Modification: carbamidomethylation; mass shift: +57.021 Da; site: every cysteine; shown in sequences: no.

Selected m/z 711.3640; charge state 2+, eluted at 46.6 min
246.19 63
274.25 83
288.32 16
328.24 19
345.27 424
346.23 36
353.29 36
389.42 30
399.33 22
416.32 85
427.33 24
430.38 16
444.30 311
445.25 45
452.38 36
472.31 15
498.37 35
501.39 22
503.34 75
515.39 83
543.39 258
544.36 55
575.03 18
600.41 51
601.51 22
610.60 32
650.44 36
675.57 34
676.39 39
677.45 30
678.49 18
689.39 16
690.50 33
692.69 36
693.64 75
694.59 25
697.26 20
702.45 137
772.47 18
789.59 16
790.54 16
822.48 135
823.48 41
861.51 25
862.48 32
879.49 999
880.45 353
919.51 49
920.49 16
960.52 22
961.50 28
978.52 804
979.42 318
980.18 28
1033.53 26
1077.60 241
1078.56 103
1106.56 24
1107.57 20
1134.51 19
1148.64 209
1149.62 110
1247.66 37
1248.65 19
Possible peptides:
1) CLAVVGDGFNTIR, high, 99%
Formula: C61H100N18O19S | Monoisotopic mass: 1420.7133 Da | Cleavages seen: 10 of 12 | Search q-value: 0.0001 | Organism: Chlamydomonas reinhardtii | Measured neutral mass: 1420.713 Da | Stretches of unproven order: C1-L2, D7-G8
Peak identities:
246.19	a2
274.25	b2
288.32	y2
345.27	b3
389.42	y3
416.32	a4
444.30	b4
445.25	b4 M+1
503.34	y4
515.39	a5
543.39	b5
544.36	b5 M+1
600.41	b6
601.51	b6 M+1
650.44	y5
689.39	y6-H2O
690.50	y6-NH3
702.45	precursor-H2O^2+
772.47	b8
822.48	y7
823.48	y7 M+1
861.51	y8-H2O
862.48	y8-NH3
879.49	y8
880.45	y8 M+1
919.51	b9
920.49	b9 M+1
960.52	y9-H2O
961.50	y9-NH3
978.52	y9
979.42	y9 M+1
1033.53	b10
1077.60	y10
1078.56	y10 M+1
1106.56	a11
1148.64	y11
1149.62	y11 M+1
1247.66	b12
1248.65	b12 M+1

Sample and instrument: Sample origin: Chlamydomonas reinhardtii. Sample conditions: run type: fraction series; material: whole cells; fraction: 50. Digested with trypsin. Fragmentation type: CID. Expect fragment mass errors of up to 0.5 m/z.